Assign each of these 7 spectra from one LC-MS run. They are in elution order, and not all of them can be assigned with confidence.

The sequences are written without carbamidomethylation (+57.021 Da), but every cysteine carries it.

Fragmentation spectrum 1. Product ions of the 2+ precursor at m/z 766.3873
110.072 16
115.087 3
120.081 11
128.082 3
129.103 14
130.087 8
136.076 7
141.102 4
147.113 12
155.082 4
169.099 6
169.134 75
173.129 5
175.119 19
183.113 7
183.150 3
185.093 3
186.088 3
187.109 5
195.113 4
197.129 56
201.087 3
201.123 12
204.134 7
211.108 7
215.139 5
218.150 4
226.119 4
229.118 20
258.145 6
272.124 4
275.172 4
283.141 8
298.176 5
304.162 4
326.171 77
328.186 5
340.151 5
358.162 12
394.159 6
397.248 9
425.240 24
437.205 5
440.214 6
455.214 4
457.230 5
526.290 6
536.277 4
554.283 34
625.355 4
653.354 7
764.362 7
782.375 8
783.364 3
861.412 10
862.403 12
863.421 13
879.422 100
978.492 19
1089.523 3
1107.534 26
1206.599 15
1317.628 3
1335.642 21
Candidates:
  PVEVEVPP(ox)TTYER (0.70)
What each peak is: Imm-Y 136.076, a2 169.134, y1 175.119, int PP(ox)-CO 183.113, b2 197.129, int VE-CO 201.123, int PP(ox) 211.108, int VE 229.118, a3 298.176, y2 304.162, b3 326.171, int VEV 328.186, int EVE-H2O 340.151, int EVE 358.162, int TYE 394.159, a4 397.248, b4 425.240, y7^2 440.214, int VEVE 457.230, a5 526.290, b5-H2O 536.277, b5 554.283, a6 625.355, b6 653.354, y6-H2O 764.362, y6 782.375, y7-H2O 861.412, y7-NH3 862.403, y7 879.422, y8 978.492, y9-H2O 1089.523, y9 1107.534, y10 1206.599, y11-H2O 1317.628, y11 1335.642

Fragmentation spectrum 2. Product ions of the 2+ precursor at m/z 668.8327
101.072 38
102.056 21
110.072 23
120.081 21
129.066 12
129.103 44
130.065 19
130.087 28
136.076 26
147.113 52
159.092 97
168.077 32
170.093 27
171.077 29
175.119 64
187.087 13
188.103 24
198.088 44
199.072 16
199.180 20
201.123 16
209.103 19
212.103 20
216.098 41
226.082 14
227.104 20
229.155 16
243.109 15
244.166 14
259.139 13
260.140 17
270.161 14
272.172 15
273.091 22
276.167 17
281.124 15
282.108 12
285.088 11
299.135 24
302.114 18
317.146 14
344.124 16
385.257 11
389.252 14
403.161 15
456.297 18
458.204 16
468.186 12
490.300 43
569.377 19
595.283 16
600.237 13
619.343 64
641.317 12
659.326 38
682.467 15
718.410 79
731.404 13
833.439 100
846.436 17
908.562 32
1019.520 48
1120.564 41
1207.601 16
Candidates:
  QSTWDVETLTR isolated at M+1 (0.99)
What each peak is: a1 101.072, Imm-E 102.056, Imm-W 159.092, y1 175.119, a2 188.103, b2-H2O 198.088, b2-NH3 199.072, b2 216.098, y2-NH3 259.139, y2 276.167, b3-H2O 299.135, int WD 302.114, b3 317.146, y3 389.252, int TWD 403.161, y4 490.300, b5-H2O 600.237, y5 619.343, precursor-H2O^2 659.326, y6 718.410, y7 833.439, y8 1019.520, y9 1120.564, y10 1207.601

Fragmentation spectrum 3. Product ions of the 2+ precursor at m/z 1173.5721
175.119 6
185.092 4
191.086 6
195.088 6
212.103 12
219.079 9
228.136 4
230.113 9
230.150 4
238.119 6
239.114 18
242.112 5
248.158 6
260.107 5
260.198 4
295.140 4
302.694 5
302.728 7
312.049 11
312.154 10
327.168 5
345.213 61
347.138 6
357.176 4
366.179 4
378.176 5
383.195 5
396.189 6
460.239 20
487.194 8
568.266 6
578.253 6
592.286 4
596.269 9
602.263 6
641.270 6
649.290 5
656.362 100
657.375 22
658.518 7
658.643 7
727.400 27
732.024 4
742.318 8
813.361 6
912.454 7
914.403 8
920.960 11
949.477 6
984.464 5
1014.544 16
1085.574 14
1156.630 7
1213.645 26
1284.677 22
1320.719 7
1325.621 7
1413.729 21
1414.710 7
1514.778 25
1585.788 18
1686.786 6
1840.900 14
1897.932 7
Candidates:
  SMQTGPGTATEAGAASSLAPVDPTK isolated at M+1 (0.99)
What each peak is: a2 191.086, int GPG 212.103, b2 219.079, int QT 230.113, y2-H2O 230.150, y2 248.158, int MQ 260.107, int PVD 312.154, int PGTA 327.168, y3 345.213, b3 347.138, int APVD 383.195, y4 460.239, b5-H2O 487.194, b6 602.263, b7-H2O 641.270, y6 656.362, y7 727.400, b8-H2O 742.318, b9-H2O 813.361, y20-NH3^2 912.454, b10-H2O 914.403, y20^2 920.960, y21^2 949.477, y10 1014.544, y11 1085.574, y12 1156.630, y13 1213.645, y14 1284.677, y15 1413.729, y16 1514.778, y17 1585.788, y20 1840.900, y21 1897.932

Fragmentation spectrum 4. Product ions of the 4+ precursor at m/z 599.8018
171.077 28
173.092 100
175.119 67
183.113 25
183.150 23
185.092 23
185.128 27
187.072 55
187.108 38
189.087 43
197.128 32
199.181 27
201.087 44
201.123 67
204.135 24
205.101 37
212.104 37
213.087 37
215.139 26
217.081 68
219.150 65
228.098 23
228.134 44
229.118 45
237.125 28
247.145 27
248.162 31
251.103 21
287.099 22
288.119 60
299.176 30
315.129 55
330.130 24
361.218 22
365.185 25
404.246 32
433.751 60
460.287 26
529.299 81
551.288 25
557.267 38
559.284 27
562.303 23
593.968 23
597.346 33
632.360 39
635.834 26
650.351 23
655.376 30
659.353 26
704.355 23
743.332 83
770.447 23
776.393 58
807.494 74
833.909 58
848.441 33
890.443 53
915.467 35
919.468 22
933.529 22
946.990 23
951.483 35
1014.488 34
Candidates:
  STGEQIIDSGHFAADHIGDRLR isolated at M+1 (0.90)
What each peak is: b2-H2O 171.077, y1 175.119, b2 189.087, b3-H2O 228.098, int TGE 288.119, int GEQ 315.129, y7^2 433.751, y10^2 562.303, y16^3 593.968, y11^2 635.834, y14^2 776.393, y15^2 833.909, y16^2 890.443, y17^2 946.990

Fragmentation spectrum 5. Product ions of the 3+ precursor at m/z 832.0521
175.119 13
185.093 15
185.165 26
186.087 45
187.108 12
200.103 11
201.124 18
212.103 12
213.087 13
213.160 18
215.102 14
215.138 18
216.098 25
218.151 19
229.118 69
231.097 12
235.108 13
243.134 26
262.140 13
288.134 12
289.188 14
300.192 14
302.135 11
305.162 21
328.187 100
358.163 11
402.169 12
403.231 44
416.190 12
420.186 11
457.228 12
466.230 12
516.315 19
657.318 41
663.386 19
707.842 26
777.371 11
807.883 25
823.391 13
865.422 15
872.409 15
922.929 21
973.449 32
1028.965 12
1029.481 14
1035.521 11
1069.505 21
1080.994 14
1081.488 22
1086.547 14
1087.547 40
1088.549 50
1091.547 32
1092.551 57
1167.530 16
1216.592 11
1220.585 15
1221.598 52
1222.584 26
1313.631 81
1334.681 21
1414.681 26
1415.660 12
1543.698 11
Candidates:
  GGAFSQTTEAETPFGFGRGEGFDK isolated at M+1 (0.99)
What each peak is: b3 186.087, y2 262.140, int TEA 302.135, b5 420.186, y4 466.230, y12^2 657.318, y13^2 707.842, y15^2 807.883, y8 865.422, y16^2 872.409, y17^2 922.929, y18^2 973.449, y19-NH3^2 1028.965, y10 1069.505, y20^2 1080.994, y20^2 isotope 1081.488, y11 1216.592, y12 1313.631, y13 1414.681, y14 1543.698

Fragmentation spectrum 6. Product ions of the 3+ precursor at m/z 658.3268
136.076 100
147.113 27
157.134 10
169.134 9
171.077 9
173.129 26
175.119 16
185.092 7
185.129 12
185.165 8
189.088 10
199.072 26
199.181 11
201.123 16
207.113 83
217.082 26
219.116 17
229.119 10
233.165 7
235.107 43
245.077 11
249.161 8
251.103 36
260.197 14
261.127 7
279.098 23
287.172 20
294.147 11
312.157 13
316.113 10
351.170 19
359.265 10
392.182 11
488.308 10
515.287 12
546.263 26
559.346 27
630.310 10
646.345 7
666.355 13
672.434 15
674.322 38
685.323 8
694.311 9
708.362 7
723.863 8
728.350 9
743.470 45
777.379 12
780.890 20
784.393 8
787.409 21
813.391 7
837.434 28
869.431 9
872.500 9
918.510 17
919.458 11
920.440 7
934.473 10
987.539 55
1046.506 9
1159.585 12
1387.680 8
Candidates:
  AYLNDGREVLFDLDGM(ox)K isolated at M+1 (0.25)
What each peak is: Imm-Y 136.076, y1 147.113, a2 207.113, b2 235.107, y3-CH4SO 287.172, y2 294.147, y3 351.170, y6-CH4SO 630.310, y6 694.311, y7-CH4SO 777.379, y15-CH4SO^2 837.434, y15^2 869.431

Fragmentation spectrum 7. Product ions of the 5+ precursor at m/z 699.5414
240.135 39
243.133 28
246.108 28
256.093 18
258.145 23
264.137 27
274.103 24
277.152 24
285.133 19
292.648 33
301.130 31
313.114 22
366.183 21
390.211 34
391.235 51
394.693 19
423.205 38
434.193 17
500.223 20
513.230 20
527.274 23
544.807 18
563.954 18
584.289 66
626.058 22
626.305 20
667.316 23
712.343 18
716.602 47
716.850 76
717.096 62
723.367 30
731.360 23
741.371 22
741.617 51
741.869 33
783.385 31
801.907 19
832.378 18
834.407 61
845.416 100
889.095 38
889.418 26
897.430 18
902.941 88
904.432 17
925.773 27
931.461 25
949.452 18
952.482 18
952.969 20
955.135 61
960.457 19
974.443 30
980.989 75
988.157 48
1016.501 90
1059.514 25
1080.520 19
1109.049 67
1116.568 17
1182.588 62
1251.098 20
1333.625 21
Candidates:
  VVSGAYDFMVKVWDPETETCLHTLQGHTNR isolated at M+3 (0.60)
What each peak is: y4^2 264.137, y5^2 292.648, y3 390.211, y4 527.274, y5 584.289, y6 712.343, b13^2 741.869, y14^2 834.407, b23^3 889.418, b23^2 1333.625

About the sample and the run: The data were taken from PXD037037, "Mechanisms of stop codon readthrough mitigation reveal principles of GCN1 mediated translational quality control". The study's record names Caenorhabditis elegans and Homo sapiens. Digestion enzyme: trypsin. Tandem mass spectra were obtained on Q Exactive HF by means of HCD fragmentation.